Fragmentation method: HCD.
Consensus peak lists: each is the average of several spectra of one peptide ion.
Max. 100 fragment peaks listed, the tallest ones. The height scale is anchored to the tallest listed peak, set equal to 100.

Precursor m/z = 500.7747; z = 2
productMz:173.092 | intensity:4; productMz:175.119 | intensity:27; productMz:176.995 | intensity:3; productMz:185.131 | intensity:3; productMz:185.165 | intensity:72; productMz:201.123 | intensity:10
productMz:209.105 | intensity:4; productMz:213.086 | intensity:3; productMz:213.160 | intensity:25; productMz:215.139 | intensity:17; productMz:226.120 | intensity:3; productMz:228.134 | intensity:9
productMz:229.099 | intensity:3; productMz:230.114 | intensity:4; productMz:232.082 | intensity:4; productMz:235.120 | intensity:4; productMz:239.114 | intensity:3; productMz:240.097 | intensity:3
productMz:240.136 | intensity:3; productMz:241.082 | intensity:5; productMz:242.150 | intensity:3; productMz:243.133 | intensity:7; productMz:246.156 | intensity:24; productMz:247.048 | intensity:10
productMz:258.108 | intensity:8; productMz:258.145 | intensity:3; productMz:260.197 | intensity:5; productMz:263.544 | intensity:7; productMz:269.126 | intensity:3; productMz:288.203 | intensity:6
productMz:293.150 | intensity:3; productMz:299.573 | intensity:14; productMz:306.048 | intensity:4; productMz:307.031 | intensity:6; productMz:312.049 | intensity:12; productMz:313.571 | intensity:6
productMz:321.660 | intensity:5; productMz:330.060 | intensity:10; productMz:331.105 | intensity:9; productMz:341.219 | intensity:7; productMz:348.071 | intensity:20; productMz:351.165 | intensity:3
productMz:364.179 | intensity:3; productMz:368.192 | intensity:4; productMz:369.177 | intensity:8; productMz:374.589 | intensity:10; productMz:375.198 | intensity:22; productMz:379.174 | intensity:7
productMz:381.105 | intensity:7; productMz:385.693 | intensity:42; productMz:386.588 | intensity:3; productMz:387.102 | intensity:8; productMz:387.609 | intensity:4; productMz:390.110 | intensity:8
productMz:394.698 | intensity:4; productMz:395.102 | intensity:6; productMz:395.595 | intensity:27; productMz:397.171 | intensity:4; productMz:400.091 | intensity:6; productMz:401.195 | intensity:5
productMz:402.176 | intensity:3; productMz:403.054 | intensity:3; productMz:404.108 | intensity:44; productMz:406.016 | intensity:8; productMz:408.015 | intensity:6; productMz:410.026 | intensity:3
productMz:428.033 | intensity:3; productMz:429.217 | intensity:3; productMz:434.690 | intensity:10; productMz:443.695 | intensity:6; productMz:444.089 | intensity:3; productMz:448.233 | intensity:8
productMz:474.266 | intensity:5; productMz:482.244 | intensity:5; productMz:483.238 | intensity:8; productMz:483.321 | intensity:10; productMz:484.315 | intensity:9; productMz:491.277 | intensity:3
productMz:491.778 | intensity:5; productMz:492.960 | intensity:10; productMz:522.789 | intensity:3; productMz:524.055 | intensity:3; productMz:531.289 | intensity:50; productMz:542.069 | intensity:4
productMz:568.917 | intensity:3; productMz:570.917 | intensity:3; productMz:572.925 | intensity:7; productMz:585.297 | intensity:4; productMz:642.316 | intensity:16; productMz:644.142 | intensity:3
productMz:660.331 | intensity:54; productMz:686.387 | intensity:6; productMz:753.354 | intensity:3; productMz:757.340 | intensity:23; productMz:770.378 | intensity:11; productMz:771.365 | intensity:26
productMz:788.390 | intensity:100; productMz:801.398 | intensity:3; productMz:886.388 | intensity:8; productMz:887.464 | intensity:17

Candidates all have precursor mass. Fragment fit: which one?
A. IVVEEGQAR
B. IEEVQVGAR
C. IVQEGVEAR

C, that is, IVQEGVEAR. Compare the matched b and y ions: 6 for A, 4 for B and 11 for C.

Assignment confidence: 0.99
Fragment matches:
  175.119 y1
  185.165 a2
  213.160 b2
  228.134 internal VQ
  230.114 internal QE-CO
  240.097 internal QE-H2O
  246.156 y2
  258.108 internal QE
  321.660 y6-H2O++
  341.219 b3
  375.198 y3
  385.693 y7-H2O++
  394.698 y7++
  474.266 y4
  531.289 y5
  642.316 y6-H2O
  660.331 y6
  770.378 y7-H2O
  771.365 y7-NH3
  788.390 y7
  887.464 y8